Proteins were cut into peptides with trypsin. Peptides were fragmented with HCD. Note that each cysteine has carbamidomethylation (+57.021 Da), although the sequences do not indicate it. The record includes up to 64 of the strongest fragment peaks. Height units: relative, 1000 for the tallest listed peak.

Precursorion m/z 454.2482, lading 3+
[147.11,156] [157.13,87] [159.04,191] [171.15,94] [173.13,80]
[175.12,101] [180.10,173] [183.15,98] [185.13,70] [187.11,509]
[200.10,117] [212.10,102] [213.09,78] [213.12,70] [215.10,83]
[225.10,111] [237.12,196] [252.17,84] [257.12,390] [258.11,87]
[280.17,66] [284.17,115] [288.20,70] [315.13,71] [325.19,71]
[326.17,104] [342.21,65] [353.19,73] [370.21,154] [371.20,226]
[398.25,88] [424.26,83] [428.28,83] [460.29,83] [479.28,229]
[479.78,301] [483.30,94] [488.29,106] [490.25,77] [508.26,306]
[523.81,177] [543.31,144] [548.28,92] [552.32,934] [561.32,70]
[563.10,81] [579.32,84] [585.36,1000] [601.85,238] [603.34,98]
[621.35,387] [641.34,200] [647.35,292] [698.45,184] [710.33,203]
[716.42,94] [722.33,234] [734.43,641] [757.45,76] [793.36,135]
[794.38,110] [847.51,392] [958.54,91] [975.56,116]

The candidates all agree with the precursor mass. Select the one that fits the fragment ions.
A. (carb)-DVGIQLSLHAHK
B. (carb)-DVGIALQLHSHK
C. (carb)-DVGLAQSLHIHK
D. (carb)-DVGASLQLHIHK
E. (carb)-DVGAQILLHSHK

E - (carb)-DVGAQILLHSHK. A count of matched b and y ions gives 8 for A, 11 for B, 9 for C, 10 for D and 15 for E.

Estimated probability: 99%
Ion assignments: 147.11: y1; 159.04: b1; 200.10: int(AQ); 225.10: int(HS); 257.12: int(GAQ); 258.11: b2; 284.17: y2; 315.13: b3; 353.19: y3-H2O; 370.21: int(GAQI); 371.20: y3; 424.26: y7^2+; 479.28: y8-H2O^2+; 479.78: y8-NH3^2+; 488.29: y8^2+; 490.25: y4-H2O; 508.26: y4; 523.81: y9^2+; 543.31: y10-H2O^2+; 552.32: y10^2+; 601.85: y11^2+; 603.34: y5-H2O; 621.35: y5; 716.42: y6-H2O; 734.43: y6; 847.51: y7; 958.54: y8-NH3